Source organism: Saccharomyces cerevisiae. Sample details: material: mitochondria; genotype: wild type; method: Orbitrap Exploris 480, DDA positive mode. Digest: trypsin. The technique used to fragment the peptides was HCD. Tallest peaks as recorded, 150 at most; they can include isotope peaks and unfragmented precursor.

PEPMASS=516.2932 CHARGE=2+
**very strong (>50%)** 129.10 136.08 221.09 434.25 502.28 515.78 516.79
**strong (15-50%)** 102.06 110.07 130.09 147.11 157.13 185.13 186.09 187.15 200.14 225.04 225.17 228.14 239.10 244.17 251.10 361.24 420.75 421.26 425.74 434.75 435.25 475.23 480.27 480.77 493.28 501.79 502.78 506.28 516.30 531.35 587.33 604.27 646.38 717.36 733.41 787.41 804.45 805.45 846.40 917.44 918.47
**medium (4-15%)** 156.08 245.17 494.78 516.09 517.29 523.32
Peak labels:
m/z 147.11: y1 +K
m/z 361.24: y3 +IT
m/z 531.35: y5 +AV
m/z 646.38: y6 +N(deam)
m/z 733.41: y7 +S
m/z 804.45: y8 +A
m/z 228.14: b2 +IN
m/z 129.10: y1-H2O
m/z 130.09: y1-NH3
m/z 200.14: a2
m/z 516.30: p++
m/z 805.45: y8 M+1
Top candidate: INASN(deam)AVITK
ID confidence: 98%
Molecular formula: C44H78N12O16; Calculated monoisotopic mass: 1030.5659 Da; Share of listed intensity explained: 19%; Bond coverage: 6 of 9; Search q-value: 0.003; From protein: Mitochondrial escape protein 2 (YME2, P32843); Organism: Saccharomyces cerevisiae; Precursor neutral mass: 1030.572 Da; Residues whose order the peaks leave open: I1-N2, A6-V7, I8-T9